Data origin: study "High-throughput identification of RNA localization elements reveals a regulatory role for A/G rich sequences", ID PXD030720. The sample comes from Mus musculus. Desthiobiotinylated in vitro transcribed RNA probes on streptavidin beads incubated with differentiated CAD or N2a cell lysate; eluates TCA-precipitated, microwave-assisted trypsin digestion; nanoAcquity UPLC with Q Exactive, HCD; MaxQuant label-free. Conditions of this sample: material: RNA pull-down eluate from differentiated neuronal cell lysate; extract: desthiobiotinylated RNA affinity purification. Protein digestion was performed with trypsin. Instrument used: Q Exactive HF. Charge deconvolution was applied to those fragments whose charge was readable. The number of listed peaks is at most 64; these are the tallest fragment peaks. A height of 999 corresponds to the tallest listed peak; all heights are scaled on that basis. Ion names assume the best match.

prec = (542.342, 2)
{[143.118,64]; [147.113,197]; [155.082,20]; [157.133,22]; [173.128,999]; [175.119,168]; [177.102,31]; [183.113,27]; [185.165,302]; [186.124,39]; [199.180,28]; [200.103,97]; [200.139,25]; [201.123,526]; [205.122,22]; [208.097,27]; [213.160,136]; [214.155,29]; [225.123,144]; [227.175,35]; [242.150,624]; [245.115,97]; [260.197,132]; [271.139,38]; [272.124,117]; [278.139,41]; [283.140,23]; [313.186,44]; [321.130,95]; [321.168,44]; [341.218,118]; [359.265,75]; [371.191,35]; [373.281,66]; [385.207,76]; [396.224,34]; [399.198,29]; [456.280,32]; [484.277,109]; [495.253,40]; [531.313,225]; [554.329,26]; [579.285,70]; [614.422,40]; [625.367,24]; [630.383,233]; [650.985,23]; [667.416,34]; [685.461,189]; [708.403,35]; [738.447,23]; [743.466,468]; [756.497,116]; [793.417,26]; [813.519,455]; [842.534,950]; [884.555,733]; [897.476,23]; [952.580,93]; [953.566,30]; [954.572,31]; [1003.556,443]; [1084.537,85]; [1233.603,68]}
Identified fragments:
y1	147.11
a2	214.16
b2-NH3	225.12
b2	242.15
y2	260.20
VGD internal	272.12
b3	341.22
y3	359.27
VGDV internal	371.19
LVGD internal	385.21
y4-H2O	456.28
y5	531.31
y6	630.38
y7	743.47
y8	842.53
y9-H2O	952.58
y9-NH3	953.57
y9-NH3+i	954.57
Top hit: LQVLVGDVLK
How sure: 0.99
Mods: none
Explained intensity: 39%
Protein: Dimethyladenosine transferase (Dimt1, Q9D0D4)
Organism: Mus musculus
Stretches of unproven order: L1-Q2, G6-D7